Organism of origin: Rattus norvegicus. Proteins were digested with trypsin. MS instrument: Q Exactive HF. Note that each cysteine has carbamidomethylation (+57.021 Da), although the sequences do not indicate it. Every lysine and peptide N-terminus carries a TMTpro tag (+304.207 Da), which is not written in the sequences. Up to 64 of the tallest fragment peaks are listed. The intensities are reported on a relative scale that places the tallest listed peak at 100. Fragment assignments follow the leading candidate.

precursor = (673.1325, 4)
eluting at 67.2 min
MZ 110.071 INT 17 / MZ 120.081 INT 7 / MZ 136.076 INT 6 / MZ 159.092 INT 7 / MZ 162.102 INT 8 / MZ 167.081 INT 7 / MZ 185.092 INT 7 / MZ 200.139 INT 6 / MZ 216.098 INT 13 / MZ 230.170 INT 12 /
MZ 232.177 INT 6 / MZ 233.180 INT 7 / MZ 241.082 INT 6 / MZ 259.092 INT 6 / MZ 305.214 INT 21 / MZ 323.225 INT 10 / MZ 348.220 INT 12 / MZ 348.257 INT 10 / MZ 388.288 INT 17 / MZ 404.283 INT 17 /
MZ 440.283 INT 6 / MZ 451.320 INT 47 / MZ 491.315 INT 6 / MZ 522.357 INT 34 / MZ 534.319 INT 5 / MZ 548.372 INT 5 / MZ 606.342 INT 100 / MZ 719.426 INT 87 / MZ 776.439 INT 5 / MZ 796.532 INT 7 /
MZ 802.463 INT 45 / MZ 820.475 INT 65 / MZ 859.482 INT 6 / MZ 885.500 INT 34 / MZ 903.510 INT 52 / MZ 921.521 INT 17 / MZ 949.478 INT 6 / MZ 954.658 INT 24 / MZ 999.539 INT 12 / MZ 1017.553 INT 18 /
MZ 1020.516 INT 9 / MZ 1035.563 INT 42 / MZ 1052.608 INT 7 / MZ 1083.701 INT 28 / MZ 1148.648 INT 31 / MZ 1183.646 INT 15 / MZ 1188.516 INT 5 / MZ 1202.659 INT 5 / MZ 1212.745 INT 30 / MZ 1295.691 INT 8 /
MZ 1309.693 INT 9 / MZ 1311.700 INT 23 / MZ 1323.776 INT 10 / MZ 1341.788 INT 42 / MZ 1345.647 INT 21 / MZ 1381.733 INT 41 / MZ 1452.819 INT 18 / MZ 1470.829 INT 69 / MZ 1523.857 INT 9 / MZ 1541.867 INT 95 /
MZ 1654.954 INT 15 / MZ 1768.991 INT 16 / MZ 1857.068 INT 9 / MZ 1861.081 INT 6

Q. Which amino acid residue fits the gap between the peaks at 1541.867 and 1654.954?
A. The spacing comes out at 113.087. That corresponds to leucine or isoleucine (L/I), residue mass 113.084.

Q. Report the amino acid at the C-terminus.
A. The residue is lysine (K).

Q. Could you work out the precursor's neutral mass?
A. First m/z − 1.00728, then × 4: 2688.501 Da.

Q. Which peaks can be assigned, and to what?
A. [(216.10, "internal TN"), (241.08, "internal EE-H2O"), (259.09, "internal EE"), (305.21, "cleaved tag"), (404.28, "b(1)"), (451.32, "y(1)"), (491.32, "b(2)"), (522.36, "y(2)"), (606.34, "b(3)"), (719.43, "b(4)"), (802.46, "b(5)-H2O"), (820.48, "b(5)"), (903.51, "b(6)-H2O"), (921.52, "b(6)"), (954.66, "y(3)"), (1017.55, "b(7)-H2O"), (1035.56, "b(7)"), (1083.70, "y(4)"), (1148.65, "b(8)"), (1202.66, "b(9)-NH3"), (1212.75, "y(5)"), (1323.78, "y(6)-H2O"), (1341.79, "y(6)"), (1452.82, "y(7)-H2O"), (1470.83, "y(7)"), (1523.86, "y(8)-H2O"), (1541.87, "y(8)"), (1654.95, "y(9)"), (1768.99, "y(10)")]

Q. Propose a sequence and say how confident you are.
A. VSDLTTNLAEEEEKAK
Assignment confidence: 0.99